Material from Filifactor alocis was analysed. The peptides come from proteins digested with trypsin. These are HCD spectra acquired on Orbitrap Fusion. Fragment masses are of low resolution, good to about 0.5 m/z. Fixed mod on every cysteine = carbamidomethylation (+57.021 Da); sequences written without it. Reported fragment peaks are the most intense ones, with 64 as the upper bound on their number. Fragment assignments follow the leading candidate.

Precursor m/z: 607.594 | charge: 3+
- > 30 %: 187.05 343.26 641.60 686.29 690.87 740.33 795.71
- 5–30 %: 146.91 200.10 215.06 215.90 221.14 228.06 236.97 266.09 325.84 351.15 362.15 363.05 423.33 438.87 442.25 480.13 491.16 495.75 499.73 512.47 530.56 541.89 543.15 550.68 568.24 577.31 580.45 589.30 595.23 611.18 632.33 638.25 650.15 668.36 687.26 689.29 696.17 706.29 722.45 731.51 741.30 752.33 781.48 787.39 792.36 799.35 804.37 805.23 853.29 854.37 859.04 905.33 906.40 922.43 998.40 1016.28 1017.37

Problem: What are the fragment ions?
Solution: y7+ at 853.29, y8+ at 1016.28, y6+ at 752.33, y5+ at 638.25, b6+ at 706.29, y4+ at 491.16, y3+ at 362.15, y7+ 13C at 854.37, b13++ at 787.39, y8+ 13C at 1017.37, y8-H2O+ at 998.40, y1+ at 146.91, y8-H2O++ at 499.73

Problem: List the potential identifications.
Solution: M(ox)ENGEEVYTNFENTK
Est. probability: 0.99
Other contenders: none

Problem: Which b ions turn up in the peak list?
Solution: b6 and b13.

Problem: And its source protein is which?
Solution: R-phenyllactate dehydratase, medium subunit (fldB, D6GTN5), residues 418 to 432.